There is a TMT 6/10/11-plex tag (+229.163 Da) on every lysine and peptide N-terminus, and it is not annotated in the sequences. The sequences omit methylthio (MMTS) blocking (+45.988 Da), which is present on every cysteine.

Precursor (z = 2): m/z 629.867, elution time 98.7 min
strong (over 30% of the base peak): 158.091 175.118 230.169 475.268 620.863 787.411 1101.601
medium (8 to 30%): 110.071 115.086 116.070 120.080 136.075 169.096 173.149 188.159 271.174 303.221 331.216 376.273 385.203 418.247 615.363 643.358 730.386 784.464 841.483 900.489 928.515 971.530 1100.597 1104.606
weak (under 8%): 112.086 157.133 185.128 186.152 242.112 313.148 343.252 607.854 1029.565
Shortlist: {"TSGPASGLALR": "99%"}
Molecular formula: C51[13C]4H96N15[15N]O17
Intensity explained: 70%
Backbone bonds with an ion: 9 of 10
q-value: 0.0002
Assignments:
230.17	cleaved tag
175.12	y1
475.27	b3
158.09	y1-NH3
620.86	parent-H2O++
787.41	b7
928.52	y10
331.22	b1
971.53	b9
418.25	b2
303.22	a1
271.17	y2-NH3
900.49	b8
841.48	y9
615.36	a5
784.46	y8
730.39	b6
169.10	internal PA
643.36	b5
112.09	R-NH3 immonium
157.13	internal LA-CO
313.15	internal SGPA
242.11	internal SGP
185.13	internal LA

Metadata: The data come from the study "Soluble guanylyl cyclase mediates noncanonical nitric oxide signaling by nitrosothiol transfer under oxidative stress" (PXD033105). Species in the dataset: Mus musculus and Rattus norvegicus. Proteolytic enzyme: trypsin. Run on Q Exactive HF.